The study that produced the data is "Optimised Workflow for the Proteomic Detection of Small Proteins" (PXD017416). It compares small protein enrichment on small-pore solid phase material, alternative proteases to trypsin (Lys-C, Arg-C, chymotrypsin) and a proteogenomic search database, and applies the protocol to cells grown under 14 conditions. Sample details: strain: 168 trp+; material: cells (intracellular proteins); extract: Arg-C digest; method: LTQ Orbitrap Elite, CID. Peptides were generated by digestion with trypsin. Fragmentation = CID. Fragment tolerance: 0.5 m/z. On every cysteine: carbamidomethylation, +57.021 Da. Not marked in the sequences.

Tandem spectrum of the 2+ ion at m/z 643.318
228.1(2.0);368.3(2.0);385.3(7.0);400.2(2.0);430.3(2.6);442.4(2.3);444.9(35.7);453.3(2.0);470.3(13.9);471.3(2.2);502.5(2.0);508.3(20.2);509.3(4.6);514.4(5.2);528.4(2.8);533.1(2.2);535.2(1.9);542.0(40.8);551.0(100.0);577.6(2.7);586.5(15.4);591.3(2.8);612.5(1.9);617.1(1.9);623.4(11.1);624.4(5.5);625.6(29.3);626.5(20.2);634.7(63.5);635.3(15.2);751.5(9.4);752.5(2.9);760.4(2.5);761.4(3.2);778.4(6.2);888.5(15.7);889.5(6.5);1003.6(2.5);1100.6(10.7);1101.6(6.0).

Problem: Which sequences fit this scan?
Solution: NAPDHKDGYIR, confident, 99%

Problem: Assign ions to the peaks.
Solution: 551.0 -> y9^2+ | 634.7 -> prec-H2O^2+ | 542.0 -> y9-H2O^2+ | 444.9 -> y7^2+ | 508.3 -> y4 | 888.5 -> y7 | 586.5 -> y10^2+ | 623.4 -> y5 | 1100.6 -> y9 | 751.5 -> y6 | 889.5 -> y7 13C | 778.4 -> b7 | 1101.6 -> y9 13C | 624.4 -> y5 13C | 509.3 -> y4 13C | 761.4 -> b7-NH3 | 752.5 -> y6 13C | 760.4 -> b7-H2O | 1003.6 -> y8 | 502.5 -> y8^2+ | 535.2 -> b5

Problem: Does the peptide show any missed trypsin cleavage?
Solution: 1 found, after K6.